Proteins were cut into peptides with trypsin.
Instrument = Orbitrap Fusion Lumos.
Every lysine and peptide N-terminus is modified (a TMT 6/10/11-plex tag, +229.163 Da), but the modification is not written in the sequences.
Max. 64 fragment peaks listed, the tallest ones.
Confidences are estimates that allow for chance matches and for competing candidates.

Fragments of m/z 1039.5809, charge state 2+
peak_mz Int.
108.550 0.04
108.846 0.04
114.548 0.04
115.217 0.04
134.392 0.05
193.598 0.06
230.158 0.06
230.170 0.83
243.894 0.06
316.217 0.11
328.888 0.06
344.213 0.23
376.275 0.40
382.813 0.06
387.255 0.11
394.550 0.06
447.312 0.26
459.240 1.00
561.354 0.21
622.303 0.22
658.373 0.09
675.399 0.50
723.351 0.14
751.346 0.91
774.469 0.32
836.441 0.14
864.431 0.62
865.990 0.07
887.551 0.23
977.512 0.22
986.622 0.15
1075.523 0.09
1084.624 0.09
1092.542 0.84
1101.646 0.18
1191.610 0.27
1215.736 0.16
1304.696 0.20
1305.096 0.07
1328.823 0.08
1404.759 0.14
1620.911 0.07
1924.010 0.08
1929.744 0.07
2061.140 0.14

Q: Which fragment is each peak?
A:
376.275  y1 +K
447.312  y2 +A
561.354  y3 +N
675.399  y4 +N
774.469  y5 +V
887.551  y6 +L
986.622  y7 +V
1101.646  y8 +D
344.213  b1 +N
459.240  b2 +D
622.303  b3 +Y
751.346  b4 +E
864.431  b5 +L
977.512  b6 +I
1092.542  b7 +D
1191.610  b8 +V
1304.696  b9 +L
658.373  y4-NH3
1084.624  y8-NH3
1075.523  b7-NH3
316.217  a1
723.351  a4
836.441  a5
230.170  tag ion

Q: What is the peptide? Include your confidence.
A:
1. NDYELIDVLVNNAK, probability 99%

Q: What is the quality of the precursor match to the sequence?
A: Theory gives m/z 1039.5803; the error is then +0.5 ppm.

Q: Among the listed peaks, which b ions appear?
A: b1, b2, b3, b4, b5, b6, b7, b8 and b9.

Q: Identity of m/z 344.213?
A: The ion b1 accounts for m/z 344.213: the first residue (N), charge 1+.

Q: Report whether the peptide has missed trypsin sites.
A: The peptide contains none.